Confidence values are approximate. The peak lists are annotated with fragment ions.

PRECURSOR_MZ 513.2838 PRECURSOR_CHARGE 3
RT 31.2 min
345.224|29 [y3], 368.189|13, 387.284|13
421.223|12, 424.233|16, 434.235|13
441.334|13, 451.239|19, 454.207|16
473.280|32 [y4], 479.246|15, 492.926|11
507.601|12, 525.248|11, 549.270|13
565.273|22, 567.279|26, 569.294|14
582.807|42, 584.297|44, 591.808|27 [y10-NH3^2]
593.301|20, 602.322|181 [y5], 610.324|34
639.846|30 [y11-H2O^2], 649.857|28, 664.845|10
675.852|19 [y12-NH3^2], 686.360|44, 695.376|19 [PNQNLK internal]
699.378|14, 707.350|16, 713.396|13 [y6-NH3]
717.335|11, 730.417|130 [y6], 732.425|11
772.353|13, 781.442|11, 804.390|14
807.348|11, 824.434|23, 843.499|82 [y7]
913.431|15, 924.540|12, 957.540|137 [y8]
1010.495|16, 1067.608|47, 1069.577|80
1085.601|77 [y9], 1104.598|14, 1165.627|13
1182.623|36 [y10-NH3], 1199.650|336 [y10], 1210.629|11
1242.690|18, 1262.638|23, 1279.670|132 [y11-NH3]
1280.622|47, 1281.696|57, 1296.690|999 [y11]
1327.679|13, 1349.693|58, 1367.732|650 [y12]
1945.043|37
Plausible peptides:
* AVAPNQNLKEQGLR	99%
Precursor mass error: -5.0 ppm; Explained intensity: 74%; Bond coverage: 10 of 13; Protein match: Collagen alpha-2(VI) chain (COL6A2, P12110); Protein positions: 189-202; Organism: Homo sapiens; Observed mass: 1536.830 Da; Termini: one end was not made by the enzyme

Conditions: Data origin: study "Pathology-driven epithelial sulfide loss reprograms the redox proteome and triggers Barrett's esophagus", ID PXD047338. The sample is from Homo sapiens. Experimental condition: material: esophageal biopsy. Peptides were produced with trypsin as the protease. Mass spectrometer: timsTOF Pro 2.